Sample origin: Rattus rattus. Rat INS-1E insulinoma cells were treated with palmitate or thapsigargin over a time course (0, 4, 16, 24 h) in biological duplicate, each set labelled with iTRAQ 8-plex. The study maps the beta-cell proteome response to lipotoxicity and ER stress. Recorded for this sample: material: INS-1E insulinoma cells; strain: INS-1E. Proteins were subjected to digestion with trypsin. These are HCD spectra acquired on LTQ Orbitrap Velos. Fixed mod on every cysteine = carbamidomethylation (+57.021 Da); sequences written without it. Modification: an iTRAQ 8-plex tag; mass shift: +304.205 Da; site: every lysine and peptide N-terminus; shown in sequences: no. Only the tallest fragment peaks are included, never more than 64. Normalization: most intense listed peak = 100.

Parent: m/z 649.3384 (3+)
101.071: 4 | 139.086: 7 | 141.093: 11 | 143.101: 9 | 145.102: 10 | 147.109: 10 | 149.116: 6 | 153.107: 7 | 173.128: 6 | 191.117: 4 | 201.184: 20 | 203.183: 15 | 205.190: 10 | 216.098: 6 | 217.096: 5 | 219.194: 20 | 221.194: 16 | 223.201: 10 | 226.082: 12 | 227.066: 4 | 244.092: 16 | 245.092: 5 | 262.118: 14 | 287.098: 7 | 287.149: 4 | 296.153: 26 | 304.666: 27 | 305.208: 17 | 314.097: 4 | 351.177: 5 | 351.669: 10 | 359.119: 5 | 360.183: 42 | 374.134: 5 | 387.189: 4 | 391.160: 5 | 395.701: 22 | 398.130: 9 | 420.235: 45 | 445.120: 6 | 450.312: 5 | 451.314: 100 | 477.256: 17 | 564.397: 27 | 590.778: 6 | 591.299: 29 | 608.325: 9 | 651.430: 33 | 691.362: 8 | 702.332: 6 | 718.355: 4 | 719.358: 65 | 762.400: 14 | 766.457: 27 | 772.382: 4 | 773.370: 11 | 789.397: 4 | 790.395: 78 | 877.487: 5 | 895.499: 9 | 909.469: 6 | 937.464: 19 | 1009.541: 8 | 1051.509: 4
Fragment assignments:
101.071 → Q immonium
216.098 → int(NE-28)
226.082 → int(NE-18)
244.092 → int(NE)
245.092 → int(NE) 13C
262.118 → int(FN)
305.208 → cleaved tag
359.119 → int(NED)
391.160 → int(FNE)
420.235 → b1
451.314 → y1
477.256 → b2
564.397 → y2
591.299 → b3
651.430 → y3
691.362 → a4
702.332 → b4-17
719.358 → b4
762.400 → a5
766.457 → y4
772.382 → b5-18
773.370 → b5-17
790.395 → b5
877.487 → y5-18
895.499 → y5
909.469 → a6
937.464 → b6
1009.541 → y6
1051.509 → b7
Peptide candidates:
#1 N[+0.9840]GNQAFNEDSLK (99%)
Modifications: deamidation on N1
Monoisotopic mass: 1945.0002 Da
Matched intensity: 62%
Bonds covered: 11 of 11
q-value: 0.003
Protein match: Late endosomal/lysosomal adaptor, MAPK and MTOR activator 2 (Lamtor2, A0A1B0GWT7)
Observed mass: 1944.993 Da
Order not fixed by the main ion series: none